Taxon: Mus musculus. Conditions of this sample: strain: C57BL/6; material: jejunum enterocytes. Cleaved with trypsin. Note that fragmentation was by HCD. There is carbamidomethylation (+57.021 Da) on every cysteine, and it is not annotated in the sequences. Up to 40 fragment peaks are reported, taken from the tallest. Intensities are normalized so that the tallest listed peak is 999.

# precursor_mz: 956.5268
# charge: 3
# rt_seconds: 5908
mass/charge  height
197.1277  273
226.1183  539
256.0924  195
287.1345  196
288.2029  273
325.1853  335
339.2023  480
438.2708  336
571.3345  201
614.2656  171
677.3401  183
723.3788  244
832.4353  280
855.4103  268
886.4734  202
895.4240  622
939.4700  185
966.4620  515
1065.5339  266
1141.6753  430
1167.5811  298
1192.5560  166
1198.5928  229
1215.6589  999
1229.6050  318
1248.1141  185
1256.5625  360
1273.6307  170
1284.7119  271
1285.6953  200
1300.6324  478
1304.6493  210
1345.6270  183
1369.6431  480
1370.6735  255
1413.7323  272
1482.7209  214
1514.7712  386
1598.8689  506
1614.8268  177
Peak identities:
b2: 197.1277
y2: 288.2029
b3: 325.1853
int PQL: 339.2023
b4: 438.2708
y10 2+: 571.3345
y10: 1141.6753
y21 2+: 1215.6589
y14: 1598.8689
Suggested sequence: VPQLP(ox)GFSWIKPCLSPPNIVYIGLR
Est. probability: 20%
Also possible: VPQLPGFSW(ox)IKPCLSPPNIVYIGLR (15%)
The fragments leave the site open.